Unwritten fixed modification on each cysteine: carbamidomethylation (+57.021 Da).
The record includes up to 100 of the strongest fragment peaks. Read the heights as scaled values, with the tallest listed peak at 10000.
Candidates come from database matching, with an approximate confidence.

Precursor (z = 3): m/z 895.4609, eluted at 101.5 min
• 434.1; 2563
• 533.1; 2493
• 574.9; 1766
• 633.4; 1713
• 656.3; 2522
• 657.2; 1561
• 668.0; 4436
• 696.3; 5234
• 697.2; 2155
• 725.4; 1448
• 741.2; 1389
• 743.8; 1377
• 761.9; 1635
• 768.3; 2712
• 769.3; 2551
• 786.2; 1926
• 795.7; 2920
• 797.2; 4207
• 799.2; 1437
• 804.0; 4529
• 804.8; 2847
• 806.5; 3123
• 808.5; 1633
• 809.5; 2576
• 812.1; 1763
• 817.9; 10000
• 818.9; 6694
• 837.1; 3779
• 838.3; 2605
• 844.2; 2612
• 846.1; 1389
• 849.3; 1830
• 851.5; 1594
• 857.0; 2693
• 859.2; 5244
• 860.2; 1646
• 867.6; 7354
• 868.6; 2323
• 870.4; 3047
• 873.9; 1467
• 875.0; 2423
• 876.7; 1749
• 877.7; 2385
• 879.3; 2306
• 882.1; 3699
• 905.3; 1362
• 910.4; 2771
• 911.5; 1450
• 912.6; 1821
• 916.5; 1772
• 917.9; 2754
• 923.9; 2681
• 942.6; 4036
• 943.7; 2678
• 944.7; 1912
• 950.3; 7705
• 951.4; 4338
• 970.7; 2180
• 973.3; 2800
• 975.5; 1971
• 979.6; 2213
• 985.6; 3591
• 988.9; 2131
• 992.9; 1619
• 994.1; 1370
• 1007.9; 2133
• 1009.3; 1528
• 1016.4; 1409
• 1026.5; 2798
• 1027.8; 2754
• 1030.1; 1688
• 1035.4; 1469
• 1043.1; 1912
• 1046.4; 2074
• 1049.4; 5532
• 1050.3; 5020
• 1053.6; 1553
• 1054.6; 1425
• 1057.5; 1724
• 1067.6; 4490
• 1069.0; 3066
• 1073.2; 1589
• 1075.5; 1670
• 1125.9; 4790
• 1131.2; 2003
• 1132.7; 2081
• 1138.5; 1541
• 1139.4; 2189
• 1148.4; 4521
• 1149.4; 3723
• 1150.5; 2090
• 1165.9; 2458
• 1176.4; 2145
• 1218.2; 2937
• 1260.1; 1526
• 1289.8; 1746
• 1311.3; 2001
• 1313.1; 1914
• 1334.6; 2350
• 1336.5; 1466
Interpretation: YSPDCTIIVVSNPVDILTYVTWK picked at isotope +1
Probability correct: 90%
Molecular formula: C124H191N27O37S
Matched intensity: 35%
Precursor neutral mass: 2683.361 Da (M+1 peak)
Order taken from the database: Y1-I7, S11-N12, P13-V14, D15-I16, T21-K23
Matched peaks: 817.9 -> y14²⁺ | 950.3 -> b8 | 867.6 -> y15²⁺ | 1049.4 -> b9 | 696.3 -> y5 | 1125.9 -> b20²⁺ | 1148.4 -> b10 | 668.0 -> y11²⁺ | 951.4 -> b8+i | 797.2 -> y6 | 837.1 -> b7 | 1149.4 -> b10+i | 985.6 -> b18-H2O²⁺ | 910.4 -> y7 | 768.3 -> y13²⁺ | 923.9 -> y16²⁺ | 838.3 -> b7+i | 434.1 -> y3 | 533.1 -> y4 | 1334.6 -> y11 | 697.2 -> y5+i | 1138.5 -> y9 | 911.5 -> y7+i

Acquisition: Cleaved with trypsin. The method of fragmentation was CID. MS2 resolution: low (0.5 m/z tolerance).